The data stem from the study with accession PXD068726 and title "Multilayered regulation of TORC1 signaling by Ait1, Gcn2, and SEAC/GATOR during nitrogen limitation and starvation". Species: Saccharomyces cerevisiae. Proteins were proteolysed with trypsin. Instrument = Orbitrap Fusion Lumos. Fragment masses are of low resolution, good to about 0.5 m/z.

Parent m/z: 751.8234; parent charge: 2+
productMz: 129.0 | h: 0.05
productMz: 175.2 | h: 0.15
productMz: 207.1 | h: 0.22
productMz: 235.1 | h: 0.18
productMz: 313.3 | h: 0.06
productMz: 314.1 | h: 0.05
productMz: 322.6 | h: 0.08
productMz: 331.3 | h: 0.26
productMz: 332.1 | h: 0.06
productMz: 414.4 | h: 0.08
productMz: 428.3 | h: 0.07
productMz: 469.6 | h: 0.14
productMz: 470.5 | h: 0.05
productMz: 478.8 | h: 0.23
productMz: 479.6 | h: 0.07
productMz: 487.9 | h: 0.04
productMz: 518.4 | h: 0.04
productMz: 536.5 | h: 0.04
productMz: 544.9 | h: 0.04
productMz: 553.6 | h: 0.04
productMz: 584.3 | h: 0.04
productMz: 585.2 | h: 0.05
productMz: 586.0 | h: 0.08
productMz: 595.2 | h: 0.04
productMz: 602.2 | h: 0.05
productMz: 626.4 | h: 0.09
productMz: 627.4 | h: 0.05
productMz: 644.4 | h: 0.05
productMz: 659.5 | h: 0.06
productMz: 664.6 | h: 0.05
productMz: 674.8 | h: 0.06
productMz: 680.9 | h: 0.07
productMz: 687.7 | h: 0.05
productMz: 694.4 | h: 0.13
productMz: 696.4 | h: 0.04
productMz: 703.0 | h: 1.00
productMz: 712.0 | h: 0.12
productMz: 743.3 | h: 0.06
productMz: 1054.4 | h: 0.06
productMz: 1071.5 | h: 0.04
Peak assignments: 703.0 -> prec-98^2, 331.3 -> y2, 478.8 -> y8-98^2, 207.1 -> a2, 235.1 -> b2, 175.2 -> y1, 626.4 -> y5-18, 586.0 -> y10-98^2, 414.4 -> y7-98^2, 428.3 -> y3-18, 659.5 -> y11-98^2, 313.3 -> y2-18, 1054.4 -> y8, 644.4 -> y5, 1071.5 -> y9-98, 536.5 -> y9-98^2
Leading candidate: SFVDENS(ph)PTDRR (99%)
PTMs: phosphorylation on S7; Molecular formula: C58H92N19O26P; Calculated mass: 1501.6199 Da; Mass error: +8.2 ppm; Explained intensity: 65%; Bond coverage: 5 of 11; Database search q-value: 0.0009; Protein: Manganese resistance protein MNR2 (MNR2, P35724); Measured neutral mass: 1501.632 Da; Order not fixed by the main ion series: S1-F2, V3-D4, E5-S7, P8-D10